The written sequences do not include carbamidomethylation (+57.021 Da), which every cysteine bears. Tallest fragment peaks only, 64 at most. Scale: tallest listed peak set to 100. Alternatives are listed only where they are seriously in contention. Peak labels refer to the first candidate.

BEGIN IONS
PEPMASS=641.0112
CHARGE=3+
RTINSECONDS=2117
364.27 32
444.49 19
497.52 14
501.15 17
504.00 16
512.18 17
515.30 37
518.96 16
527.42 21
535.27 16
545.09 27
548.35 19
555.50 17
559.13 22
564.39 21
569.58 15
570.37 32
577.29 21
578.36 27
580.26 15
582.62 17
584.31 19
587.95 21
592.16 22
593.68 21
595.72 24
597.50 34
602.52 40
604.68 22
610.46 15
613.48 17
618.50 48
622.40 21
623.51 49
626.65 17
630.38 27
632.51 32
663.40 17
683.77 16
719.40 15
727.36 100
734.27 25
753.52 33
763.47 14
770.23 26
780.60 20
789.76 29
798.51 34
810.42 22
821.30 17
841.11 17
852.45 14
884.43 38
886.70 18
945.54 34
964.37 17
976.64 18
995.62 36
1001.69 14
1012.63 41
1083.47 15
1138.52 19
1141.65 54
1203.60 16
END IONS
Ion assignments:
515.30: y5
630.38: y6
727.36: y7
364.27: y7++
798.51: y8
945.54: y9
1141.65: y11
570.37: b6
976.64: b10
763.47: b8-NH3
Sequences that fit:
1) AVEAAQPLPVFAPDAPATR | highly likely
Elemental formula: C87H137N23O26
Calculated mass: 1920.0105 Da
Matched intensity: 24%
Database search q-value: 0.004
Stretches of unproven order: A1-Q6, P7-L8, P9-V10, A15-R19

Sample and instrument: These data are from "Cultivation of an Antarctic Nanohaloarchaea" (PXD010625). Digestion: trypsin. The measurements were made on Orbitrap Fusion Lumos. MS2 resolution: low (0.5 m/z tolerance).